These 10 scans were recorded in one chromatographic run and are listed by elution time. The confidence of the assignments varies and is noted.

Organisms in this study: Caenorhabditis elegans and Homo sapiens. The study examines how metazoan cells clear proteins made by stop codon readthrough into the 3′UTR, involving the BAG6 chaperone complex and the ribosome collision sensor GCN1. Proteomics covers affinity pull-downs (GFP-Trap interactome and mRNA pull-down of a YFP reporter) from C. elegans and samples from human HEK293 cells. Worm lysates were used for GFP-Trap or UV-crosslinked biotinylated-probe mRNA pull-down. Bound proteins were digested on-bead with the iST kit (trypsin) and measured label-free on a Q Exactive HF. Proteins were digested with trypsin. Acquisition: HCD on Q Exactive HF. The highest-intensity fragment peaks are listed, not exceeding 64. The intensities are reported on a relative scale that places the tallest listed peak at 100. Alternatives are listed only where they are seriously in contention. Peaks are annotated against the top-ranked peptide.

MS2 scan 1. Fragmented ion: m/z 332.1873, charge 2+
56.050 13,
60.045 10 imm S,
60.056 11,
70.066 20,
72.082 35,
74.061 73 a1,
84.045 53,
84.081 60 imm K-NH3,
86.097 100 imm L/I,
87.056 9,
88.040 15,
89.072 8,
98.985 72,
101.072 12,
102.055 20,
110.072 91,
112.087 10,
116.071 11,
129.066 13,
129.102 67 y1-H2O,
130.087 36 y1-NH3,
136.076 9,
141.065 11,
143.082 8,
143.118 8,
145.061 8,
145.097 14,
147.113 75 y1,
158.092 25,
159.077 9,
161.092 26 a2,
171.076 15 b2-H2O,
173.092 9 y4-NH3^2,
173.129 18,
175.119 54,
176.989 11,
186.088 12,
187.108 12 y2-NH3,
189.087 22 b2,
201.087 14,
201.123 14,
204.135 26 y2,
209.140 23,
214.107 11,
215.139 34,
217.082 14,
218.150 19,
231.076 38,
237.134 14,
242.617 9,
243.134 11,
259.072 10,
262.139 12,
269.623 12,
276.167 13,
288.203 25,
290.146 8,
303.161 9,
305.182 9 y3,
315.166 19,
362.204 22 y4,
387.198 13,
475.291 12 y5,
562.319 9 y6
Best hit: TSLGTGK - 0.95
Modified residues: none
Share of listed intensity explained: 39%
Bond coverage: 6 of 6
Observed mass: 662.360 Da

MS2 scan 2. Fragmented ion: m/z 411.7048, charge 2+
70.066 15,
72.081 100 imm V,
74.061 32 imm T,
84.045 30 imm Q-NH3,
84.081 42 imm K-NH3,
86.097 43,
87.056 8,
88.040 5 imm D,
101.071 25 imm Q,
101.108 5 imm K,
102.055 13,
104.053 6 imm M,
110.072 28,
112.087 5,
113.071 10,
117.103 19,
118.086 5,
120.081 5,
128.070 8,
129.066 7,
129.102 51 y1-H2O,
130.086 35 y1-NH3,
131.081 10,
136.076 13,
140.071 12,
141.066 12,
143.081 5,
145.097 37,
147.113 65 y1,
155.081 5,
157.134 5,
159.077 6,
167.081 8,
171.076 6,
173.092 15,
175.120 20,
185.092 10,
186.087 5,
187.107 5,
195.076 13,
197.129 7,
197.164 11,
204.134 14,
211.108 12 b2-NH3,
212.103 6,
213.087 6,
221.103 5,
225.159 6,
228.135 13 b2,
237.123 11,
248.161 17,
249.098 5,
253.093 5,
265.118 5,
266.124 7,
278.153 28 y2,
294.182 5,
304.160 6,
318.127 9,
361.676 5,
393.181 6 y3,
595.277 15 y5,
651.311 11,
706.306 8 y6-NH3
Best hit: VQTTDMK - 0.70
Observed mass: 821.395 Da

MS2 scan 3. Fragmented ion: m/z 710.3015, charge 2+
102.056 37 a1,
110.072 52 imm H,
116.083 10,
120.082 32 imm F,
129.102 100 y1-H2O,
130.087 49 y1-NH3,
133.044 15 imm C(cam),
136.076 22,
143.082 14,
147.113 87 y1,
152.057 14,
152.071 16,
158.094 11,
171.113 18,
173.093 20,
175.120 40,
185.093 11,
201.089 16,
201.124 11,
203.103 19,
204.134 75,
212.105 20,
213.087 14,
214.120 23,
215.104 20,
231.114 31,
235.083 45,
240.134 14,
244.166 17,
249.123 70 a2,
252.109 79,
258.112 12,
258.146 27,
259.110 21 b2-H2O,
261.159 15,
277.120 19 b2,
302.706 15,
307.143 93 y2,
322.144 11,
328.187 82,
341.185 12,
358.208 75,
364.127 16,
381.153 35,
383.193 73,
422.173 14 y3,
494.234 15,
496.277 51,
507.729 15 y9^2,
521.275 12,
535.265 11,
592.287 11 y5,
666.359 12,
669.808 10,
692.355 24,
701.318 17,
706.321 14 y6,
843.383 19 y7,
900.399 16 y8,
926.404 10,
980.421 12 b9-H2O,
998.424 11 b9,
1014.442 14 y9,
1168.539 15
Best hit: EFENGHNGLDC(+57.02)K - 0.99
Modified residues: carbamidomethylation on C11
Share of listed intensity explained: 39%
Bond coverage: 9 of 11
Observed mass: 1418.588 Da
Probable second peptide in the scan: NHEIEEM(+15.99)YPNK/2 at m/z 710.32, with b2 = 252.109 | y2 = 261.159 | y3 = 358.208 | b3 = 381.153 | b4 = 494.234 | y4 = 521.275

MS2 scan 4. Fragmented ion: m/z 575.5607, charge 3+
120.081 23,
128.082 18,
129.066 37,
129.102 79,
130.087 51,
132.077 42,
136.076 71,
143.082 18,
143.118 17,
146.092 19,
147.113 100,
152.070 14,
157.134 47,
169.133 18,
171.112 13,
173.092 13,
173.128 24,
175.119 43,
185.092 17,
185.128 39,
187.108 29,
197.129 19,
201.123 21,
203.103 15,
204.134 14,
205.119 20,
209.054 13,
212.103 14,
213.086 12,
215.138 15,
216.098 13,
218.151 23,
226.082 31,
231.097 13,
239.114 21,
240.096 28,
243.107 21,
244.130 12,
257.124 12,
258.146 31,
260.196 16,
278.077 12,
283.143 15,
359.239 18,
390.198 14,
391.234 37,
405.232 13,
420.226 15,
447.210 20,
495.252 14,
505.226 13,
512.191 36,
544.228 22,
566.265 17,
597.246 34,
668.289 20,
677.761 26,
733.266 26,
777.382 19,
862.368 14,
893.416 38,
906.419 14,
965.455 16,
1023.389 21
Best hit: unassigned
Observed mass: 1723.660 Da

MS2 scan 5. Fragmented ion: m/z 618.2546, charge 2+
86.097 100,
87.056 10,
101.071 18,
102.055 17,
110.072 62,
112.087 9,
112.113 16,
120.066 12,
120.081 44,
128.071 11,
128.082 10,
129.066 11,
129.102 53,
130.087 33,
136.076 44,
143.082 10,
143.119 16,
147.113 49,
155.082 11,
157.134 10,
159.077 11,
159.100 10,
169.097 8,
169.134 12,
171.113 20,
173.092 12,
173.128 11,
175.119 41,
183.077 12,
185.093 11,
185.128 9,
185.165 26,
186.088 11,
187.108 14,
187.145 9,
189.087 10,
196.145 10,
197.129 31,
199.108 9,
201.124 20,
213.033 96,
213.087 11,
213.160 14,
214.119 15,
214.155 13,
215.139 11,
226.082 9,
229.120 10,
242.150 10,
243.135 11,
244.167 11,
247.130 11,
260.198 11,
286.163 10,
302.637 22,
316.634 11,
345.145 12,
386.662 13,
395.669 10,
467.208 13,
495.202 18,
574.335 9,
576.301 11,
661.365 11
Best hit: no confident match
Observed mass: 1234.495 Da

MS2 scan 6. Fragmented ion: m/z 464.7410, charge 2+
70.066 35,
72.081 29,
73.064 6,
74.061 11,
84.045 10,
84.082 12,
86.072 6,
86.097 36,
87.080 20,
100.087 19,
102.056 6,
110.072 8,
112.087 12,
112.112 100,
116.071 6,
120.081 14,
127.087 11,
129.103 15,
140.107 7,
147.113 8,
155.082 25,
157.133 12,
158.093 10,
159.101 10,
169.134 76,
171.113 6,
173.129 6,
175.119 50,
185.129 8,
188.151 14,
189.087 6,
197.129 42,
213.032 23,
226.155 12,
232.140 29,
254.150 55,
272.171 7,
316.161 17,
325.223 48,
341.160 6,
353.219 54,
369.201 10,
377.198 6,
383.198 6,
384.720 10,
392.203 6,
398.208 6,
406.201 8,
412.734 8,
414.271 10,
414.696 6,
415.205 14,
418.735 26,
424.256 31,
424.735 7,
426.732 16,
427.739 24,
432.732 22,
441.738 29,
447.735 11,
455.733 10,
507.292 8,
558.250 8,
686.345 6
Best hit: not identified
Observed mass: 927.467 Da

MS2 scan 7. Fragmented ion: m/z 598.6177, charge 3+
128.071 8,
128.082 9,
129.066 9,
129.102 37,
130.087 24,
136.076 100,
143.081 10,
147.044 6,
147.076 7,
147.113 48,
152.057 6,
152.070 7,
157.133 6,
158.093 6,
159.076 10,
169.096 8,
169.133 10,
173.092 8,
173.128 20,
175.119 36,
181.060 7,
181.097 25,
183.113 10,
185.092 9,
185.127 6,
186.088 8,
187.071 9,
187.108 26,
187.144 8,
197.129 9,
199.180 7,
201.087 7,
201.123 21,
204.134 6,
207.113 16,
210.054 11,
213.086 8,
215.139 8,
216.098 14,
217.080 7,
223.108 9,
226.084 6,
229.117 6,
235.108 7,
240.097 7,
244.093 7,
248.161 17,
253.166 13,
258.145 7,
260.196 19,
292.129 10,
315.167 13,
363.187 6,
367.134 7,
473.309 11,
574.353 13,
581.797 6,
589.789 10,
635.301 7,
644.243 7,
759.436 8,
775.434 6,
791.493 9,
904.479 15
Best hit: no reliable match
Observed mass: 1792.831 Da

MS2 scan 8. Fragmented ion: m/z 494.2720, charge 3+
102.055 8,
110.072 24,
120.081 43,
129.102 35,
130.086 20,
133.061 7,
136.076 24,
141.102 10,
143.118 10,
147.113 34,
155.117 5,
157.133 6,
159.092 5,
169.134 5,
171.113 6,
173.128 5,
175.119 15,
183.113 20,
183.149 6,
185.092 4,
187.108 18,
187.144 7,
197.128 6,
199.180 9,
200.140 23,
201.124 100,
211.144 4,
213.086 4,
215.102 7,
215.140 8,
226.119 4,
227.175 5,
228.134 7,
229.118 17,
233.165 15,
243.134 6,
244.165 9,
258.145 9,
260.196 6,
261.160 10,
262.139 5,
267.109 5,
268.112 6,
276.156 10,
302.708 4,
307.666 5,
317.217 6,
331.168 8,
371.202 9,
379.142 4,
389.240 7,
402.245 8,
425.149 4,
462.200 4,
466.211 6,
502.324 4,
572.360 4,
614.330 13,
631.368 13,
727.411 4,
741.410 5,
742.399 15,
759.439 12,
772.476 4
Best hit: unassigned
Observed mass: 1479.794 Da

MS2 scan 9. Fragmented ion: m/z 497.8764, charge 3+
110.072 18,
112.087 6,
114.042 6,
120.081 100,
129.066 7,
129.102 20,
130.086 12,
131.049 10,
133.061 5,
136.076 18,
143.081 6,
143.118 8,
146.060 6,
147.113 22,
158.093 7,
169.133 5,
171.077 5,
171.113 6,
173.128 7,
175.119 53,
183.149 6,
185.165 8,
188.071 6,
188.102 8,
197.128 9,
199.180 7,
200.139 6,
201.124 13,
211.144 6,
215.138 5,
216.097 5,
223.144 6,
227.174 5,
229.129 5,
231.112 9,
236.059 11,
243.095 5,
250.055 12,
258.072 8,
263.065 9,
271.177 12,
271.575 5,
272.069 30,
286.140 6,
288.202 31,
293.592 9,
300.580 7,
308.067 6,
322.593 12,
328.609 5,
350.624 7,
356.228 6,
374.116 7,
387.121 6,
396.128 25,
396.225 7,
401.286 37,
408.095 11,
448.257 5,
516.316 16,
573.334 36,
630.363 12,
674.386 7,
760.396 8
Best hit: unidentified
Observed mass: 1490.607 Da

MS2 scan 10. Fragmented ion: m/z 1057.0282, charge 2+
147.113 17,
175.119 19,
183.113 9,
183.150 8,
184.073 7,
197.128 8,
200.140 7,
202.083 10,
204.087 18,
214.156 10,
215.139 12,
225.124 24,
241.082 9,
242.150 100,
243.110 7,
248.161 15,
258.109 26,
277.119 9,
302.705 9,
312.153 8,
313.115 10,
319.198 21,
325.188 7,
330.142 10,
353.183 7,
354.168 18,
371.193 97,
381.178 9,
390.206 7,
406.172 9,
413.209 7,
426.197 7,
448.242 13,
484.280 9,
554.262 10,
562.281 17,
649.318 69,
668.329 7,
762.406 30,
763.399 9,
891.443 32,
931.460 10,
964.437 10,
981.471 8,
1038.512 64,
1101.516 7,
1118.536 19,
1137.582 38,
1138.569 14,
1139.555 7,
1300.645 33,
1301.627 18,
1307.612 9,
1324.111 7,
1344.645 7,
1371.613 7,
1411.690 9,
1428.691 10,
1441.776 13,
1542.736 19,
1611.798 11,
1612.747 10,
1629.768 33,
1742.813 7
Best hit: no peptide assigned
Observed mass: 2112.042 Da